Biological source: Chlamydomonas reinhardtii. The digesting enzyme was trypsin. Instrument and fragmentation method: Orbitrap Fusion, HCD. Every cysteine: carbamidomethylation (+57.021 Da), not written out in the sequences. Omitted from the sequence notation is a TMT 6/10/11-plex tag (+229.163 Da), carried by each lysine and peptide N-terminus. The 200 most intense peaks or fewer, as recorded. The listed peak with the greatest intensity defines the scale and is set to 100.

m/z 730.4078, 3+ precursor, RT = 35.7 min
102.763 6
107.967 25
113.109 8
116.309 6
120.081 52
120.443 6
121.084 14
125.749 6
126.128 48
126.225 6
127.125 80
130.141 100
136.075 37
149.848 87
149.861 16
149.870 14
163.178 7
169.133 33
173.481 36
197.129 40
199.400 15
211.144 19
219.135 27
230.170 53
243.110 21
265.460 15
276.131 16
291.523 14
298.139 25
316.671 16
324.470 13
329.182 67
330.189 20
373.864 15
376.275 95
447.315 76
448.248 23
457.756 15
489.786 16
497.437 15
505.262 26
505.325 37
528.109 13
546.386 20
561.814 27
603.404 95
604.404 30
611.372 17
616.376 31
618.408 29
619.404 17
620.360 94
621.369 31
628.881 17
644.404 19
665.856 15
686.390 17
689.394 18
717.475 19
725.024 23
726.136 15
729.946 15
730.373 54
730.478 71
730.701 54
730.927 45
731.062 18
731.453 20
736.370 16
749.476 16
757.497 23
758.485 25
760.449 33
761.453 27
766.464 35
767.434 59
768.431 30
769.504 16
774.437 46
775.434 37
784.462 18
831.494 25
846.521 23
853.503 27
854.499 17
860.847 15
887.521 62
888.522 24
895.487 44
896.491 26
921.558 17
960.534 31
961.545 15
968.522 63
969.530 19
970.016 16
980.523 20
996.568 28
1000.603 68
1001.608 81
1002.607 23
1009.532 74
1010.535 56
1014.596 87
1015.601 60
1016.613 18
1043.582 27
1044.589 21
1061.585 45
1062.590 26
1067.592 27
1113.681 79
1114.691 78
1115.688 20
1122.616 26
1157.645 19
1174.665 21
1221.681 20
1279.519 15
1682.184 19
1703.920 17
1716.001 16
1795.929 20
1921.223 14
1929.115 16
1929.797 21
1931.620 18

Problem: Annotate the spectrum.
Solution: immonium F = 120.081, immonium F+i = 121.084, reporter = 126.128, reporter = 127.125, reporter = 130.141, immonium Y = 136.075, intact tag = 230.170, y1 = 376.275, y2 = 447.315, y3 = 546.386, y4 = 603.404, y4+i = 604.404, b4 = 620.360, b4+i = 621.369, y5 = 766.464, b5 = 767.434, b5+i = 768.431, y6 = 853.503, y6+i = 854.499, b6 = 895.487, b6+i = 896.491, y7 = 968.522, y7+i = 969.530, b7 = 1009.532, b7+i = 1010.535, y8 = 1067.592, b8 = 1122.616, b9 = 1221.681, b15-H2O = 1795.929

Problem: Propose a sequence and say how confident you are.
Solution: FTAAFQNIVDSYGVAK, probability 99%

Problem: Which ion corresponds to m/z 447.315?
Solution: At m/z 447.315: y2, corresponding to the last 2 residues (AK), charge 1+.